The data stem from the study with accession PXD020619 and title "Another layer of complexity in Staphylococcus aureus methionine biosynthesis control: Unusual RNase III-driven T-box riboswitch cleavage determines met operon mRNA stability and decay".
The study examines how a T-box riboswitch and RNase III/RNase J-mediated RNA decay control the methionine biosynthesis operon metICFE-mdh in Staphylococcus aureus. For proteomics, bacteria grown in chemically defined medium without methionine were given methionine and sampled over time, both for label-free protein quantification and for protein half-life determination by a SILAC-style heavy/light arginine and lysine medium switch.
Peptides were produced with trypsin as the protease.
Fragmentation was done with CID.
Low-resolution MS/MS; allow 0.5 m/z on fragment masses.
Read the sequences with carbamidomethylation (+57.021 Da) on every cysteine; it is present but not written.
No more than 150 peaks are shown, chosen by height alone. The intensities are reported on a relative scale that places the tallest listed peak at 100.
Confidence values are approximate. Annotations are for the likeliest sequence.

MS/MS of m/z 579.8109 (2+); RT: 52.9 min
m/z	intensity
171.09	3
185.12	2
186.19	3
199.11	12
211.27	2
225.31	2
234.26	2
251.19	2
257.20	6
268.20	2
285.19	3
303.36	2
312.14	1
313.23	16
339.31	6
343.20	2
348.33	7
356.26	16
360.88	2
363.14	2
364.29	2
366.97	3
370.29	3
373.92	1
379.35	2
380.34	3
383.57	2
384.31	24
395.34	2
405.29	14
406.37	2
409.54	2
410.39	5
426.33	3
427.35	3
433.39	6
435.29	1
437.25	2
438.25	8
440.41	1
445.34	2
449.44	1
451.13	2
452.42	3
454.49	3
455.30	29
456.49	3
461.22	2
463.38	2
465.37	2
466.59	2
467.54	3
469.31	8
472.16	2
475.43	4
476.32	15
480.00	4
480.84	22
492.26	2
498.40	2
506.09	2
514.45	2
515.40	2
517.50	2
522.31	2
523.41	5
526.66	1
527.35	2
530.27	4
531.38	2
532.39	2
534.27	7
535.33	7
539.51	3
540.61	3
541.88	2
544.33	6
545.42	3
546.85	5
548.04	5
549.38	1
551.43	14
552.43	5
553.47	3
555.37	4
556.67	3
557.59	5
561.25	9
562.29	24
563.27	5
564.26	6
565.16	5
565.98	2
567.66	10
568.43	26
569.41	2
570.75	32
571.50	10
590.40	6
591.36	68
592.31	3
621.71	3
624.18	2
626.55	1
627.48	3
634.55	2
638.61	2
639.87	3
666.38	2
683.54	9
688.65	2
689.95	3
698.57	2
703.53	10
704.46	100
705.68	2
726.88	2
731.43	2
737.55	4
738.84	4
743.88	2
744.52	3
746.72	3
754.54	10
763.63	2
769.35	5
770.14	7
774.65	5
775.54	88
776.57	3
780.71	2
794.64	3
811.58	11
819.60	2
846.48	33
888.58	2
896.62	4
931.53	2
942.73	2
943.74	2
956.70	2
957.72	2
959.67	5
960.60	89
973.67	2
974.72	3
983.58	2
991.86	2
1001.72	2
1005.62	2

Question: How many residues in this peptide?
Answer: The peptide is 11 residues long.

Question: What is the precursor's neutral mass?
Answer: 1157.607 Da, the result of (m/z minus 1.00728) times 2.

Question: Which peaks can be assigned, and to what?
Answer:
348.33: y2 +YR[Label:13C(6)15N(4)]
405.29: y3 +G
476.32: y4 +A
591.36: y5 +D
704.46: y6 +I
775.54: y7 +A
846.48: y8 +A
960.60: y9 +N
480.84: y9^2
199.11: b2 +VV
313.23: b3 +N
384.31: b4 +A
455.30: b5 +A
568.43: b6 +I
683.54: b7 +D
754.54: b8 +A
811.58: b9 +G
438.25: b5-NH3
551.43: b6-NH3
737.55: b8-NH3
285.19: a3
356.26: a4
570.75: precursor-H2O^2
406.37: y3 isotope
456.49: b5 isotope
552.43: b6-NH3 isotope
569.41: b6 isotope
592.31: y5 isotope
776.57: y7 isotope

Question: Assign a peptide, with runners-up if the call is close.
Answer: VVNAAIDAGYR[Label:13C(6)15N(4)]
Confidence: very high, 99%

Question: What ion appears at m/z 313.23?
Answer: m/z 313.23 is assigned as b3, that is, the first 3 residues (VVN), charge 1+.

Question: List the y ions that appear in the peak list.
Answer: y2, y3, y4, y5, y6, y7, y8 and y9.

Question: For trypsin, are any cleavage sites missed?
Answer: Missed cleavages: none.

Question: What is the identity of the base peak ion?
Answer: m/z 704.46 is labelled y6, which refers to the last 6 residues (IDAGYR), charge 1+.